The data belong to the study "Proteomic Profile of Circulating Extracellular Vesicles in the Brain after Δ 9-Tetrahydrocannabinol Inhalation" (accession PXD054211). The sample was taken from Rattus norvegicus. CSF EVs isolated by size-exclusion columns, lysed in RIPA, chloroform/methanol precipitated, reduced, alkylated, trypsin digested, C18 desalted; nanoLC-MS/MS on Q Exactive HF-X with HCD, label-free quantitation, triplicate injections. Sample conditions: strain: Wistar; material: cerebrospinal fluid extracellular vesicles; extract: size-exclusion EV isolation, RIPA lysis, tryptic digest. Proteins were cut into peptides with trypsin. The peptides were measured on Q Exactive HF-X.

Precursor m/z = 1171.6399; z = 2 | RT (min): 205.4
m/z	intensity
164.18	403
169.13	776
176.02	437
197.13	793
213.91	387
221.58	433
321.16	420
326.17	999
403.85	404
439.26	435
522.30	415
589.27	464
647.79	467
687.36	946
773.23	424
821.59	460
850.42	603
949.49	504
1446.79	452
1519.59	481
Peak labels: y5 = 687.36, y6 +Y = 850.42, y7 +V = 949.49, b2 +PV = 197.13, b3 +E = 326.17, b4 +I = 439.26, a2 = 169.13
Top candidate: PVEIGAESLASLLIVYPWTQR [0.90]
Elemental formula: C109H172N26O31
Calculated mass: 2341.2682 Da
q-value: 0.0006
Precursor neutral mass: 2341.265 Da
Stretches of unproven order: P1-V2, G5-I14, P17-R21